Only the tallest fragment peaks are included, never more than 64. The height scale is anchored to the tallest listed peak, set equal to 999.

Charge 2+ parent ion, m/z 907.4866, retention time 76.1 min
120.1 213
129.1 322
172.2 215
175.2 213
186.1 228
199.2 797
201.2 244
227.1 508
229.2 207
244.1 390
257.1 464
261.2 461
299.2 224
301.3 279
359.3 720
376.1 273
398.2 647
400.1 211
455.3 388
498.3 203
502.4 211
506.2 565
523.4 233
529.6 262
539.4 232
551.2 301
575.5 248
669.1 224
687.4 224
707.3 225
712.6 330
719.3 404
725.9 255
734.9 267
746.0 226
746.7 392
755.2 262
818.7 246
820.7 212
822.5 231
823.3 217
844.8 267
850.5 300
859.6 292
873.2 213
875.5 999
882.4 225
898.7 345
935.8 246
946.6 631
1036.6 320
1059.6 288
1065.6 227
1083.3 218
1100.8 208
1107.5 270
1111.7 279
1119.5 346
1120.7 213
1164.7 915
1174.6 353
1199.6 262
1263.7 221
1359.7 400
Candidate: ILIDGQDIAGVTQDSLR (confident)
Modified residues: none
Precursor mass error: +0.3 ppm
Bonds covered: 8 of 16
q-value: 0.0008
Protein: ABC transporter ATP-binding protein (KEC54_03640, A0A2N9AY46)
Protein positions: 421-437
Precursor neutral mass: 1812.959 Da
Order not fixed by the main ion series: I3-D4, G5-Q6, G10-V11, T12-L16
Peak identities: 875.5 (y8); 199.2 (a2); 946.6 (y9); 227.1 (b2); 719.3 (y6); 1359.7 (y13); 455.3 (b4); 1174.6 (y11); 898.7 (p-H2O^2); 850.5 (b8-H2O); 1059.6 (y10); 755.2 (b7); 175.2 (y1)

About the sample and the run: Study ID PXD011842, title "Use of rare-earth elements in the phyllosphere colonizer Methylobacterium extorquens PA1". The biological source of the sample is Methylorubrum extorquens PA1. The sample: strain: PA1; material: bacterial cells. The proteins had been digested by trypsin. Fragmentation: HCD; instrument: Orbitrap Fusion. Fragment tolerance: 0.5 m/z.